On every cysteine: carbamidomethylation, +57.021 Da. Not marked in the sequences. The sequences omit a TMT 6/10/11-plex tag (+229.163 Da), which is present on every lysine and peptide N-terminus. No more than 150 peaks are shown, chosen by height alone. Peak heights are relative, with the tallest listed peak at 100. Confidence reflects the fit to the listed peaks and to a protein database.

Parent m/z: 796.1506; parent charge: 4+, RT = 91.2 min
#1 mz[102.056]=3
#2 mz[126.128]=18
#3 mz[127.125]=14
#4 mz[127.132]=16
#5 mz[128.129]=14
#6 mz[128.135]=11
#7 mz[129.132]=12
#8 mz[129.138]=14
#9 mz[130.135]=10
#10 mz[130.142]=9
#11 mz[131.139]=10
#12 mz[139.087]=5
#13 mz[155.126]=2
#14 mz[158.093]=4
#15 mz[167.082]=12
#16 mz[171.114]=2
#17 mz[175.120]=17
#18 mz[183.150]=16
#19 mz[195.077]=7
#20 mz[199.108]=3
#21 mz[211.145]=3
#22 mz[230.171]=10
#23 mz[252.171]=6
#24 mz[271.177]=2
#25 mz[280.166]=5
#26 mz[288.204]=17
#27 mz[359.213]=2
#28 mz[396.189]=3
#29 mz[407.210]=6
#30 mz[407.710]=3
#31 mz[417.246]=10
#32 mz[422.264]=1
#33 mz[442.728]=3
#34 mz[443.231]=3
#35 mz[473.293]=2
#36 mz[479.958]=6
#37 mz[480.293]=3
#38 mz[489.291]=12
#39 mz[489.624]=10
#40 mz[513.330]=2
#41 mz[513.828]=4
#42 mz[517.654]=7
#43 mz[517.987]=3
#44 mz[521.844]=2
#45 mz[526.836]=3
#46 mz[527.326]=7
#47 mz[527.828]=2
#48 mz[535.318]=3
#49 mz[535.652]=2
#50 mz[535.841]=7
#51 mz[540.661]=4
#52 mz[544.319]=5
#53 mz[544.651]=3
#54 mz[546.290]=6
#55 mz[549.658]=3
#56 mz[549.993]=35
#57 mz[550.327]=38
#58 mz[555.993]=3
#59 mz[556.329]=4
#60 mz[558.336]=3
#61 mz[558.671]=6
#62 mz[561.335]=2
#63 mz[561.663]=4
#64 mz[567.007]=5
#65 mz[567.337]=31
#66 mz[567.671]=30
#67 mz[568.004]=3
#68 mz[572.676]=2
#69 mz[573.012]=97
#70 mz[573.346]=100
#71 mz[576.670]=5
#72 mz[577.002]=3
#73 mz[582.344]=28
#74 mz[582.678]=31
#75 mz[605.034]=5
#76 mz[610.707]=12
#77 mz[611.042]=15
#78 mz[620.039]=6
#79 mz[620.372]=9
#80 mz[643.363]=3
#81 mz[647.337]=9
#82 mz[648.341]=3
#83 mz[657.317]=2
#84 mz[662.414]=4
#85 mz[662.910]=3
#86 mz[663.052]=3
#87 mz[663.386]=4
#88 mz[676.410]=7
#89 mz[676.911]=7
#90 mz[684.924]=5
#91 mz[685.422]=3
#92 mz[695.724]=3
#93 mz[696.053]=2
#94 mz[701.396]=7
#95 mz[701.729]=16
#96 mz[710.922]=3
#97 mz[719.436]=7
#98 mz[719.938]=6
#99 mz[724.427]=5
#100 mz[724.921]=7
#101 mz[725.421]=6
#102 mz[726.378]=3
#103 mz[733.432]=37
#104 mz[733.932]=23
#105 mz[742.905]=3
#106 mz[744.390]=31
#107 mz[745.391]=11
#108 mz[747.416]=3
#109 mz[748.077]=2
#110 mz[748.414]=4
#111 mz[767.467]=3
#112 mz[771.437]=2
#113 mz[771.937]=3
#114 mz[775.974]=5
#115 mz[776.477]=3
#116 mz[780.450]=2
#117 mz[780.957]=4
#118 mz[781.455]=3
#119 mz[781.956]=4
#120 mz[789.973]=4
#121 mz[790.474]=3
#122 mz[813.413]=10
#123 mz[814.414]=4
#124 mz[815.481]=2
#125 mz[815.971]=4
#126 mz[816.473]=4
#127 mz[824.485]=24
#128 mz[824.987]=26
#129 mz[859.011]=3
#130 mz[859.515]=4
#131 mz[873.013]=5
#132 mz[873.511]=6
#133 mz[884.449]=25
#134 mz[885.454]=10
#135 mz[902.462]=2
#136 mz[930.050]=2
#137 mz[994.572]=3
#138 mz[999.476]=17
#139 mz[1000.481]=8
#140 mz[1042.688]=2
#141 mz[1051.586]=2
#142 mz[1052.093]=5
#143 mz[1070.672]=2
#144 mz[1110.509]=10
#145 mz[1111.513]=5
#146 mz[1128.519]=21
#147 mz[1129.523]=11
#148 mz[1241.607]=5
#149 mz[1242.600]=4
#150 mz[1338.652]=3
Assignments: 102.056 -> immonium E, 126.128 -> tag reporter, 127.125 -> tag reporter, 127.132 -> tag reporter, 128.129 -> tag reporter, 128.135 -> tag reporter, 129.132 -> tag reporter, 129.138 -> tag reporter, 130.135 -> tag reporter, 130.142 -> tag reporter, 131.139 -> tag reporter, 158.093 -> y(1)-NH3, 175.120 -> y(1), 230.171 -> cleaved tag, 271.177 -> y(2)-NH3, 288.204 -> y(2), 359.213 -> b(1), 396.189 -> internal PPSN, 407.210 -> y(7)-H3PO4++, 407.710 -> y(7)-H3PO4++ isotope, 417.246 -> y(3), 422.264 -> b(7)+++, 442.728 -> y(8)-H3PO4++, 443.231 -> y(8)-H3PO4++ isotope, 489.291 -> b(9)+++, 489.624 -> b(9)+++ isotope, 526.836 -> b(5)-H2O++, 527.326 -> b(5)-NH3++, 527.828 -> b(5)-NH3++ isotope, 535.841 -> b(5)++, 546.290 -> y(4), 647.337 -> y(5), 648.341 -> y(5) isotope, 676.410 -> b(8)++, 676.911 -> b(8)++ isotope, 724.427 -> b(9)-H2O++, 724.921 -> b(9)-NH3++, 725.421 -> b(9)-NH3++ isotope, 726.378 -> y(6)-H2O, 733.432 -> b(9)++, 733.932 -> b(9)++ isotope, 744.390 -> y(6), 745.391 -> y(6) isotope, 789.973 -> b(10)++, 790.474 -> b(10)++ isotope, 824.485 -> b(11)-H3PO4++, 824.987 -> b(11)-H3PO4++ isotope, 873.013 -> b(12)-H3PO4++, 873.511 -> b(12)-H3PO4++ isotope, 884.449 -> y(8)-H3PO4, 885.454 -> y(8)-H3PO4 isotope, 999.476 -> y(9)-H3PO4, 1000.481 -> y(9)-H3PO4 isotope, 1051.586 -> b(15)-H3PO4++, 1052.093 -> b(15)-H3PO4++ isotope, 1070.672 -> b(5), 1128.519 -> y(10)-H3PO4, 1129.523 -> y(10)-H3PO4 isotope, 1241.607 -> y(11)-H3PO4, 1242.600 -> y(11)-H3PO4 isotope, 1338.652 -> y(12)-H3PO4
Call: ERPKTPPSNLS(+79.97)PIEDAS(+79.97)PTEELR, probability 0.98
Molecular formula: C125[13C]8H221N33[15N]2O50P2 | Monoisotopic mass: 3180.5511 Da | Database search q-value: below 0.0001 | From protein: Protein piccolo (Pclo, Q9QYX7) | Location: 1756-1778 | Neutral mass: 3180.573 Da | Order taken from the database: R2-T5, S11-S17

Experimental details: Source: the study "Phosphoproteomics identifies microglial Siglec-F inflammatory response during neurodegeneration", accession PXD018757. Source species: Mus musculus. Sample details: method: TMT labelled, phosphopeptide enrichment, LC-MS/MS. Cleaved with trypsin. Fragmented by HCD.